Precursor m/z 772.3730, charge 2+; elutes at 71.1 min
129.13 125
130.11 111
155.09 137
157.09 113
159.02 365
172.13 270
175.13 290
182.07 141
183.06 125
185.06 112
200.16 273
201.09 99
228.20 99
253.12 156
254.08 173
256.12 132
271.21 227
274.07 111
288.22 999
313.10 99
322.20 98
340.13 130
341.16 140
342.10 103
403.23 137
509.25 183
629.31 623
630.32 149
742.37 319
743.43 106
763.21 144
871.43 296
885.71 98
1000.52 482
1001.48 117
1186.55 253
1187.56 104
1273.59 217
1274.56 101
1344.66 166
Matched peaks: 175.13 (y1 +R) | 288.22 (y2 +I) | 403.23 (y3 +D) | 629.31 (y5 +PE) | 742.37 (y6 +L) | 871.43 (y7 +E) | 1000.52 (y8 +E) | 1186.55 (y9 +W) | 1273.59 (y10 +S) | 1344.66 (y11 +A) | 200.16 (b2 +QA) | 157.09 (y1-H2O) | 182.07 (b2-H2O) | 253.12 (b3-H2O) | 254.08 (b3-NH3) | 340.13 (b4-H2O) | 341.16 (b4-NH3) | 172.13 (a2) | 271.21 (b3 or y2-NH3) | 763.21 (precursor-H2O 2+) | 159.02 (imm. W) | 630.32 (y5 isotope) | 743.43 (y6 isotope) | 1001.48 (y8 isotope) | 1187.56 (y9 isotope) | 1274.56 (y10 isotope)
Peptide: QAASWEELPEDIR, probability 99%
Molecular formula: C67H102N18O24
Theoretical neutral mass: 1542.7314 Da
Precursor error: +0.0 ppm
Share of listed intensity explained: 80%
Cleavages seen: 10 of 12
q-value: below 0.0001
Neutral mass: 1542.731 Da
Order not fixed by the main ion series: Q1-A2, P9-E10

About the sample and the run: Taxon: Mycolicibacterium smegmatis. Sample details: material: whole cells; medium: Middlebrook 7H9; time: mid-exponential phase (OD600 0.8); genotype: nagA deletion mutant. The digestion used trypsin. What were the spectra measured on? Orbitrap Fusion. MS2 resolution: low (0.5 m/z tolerance).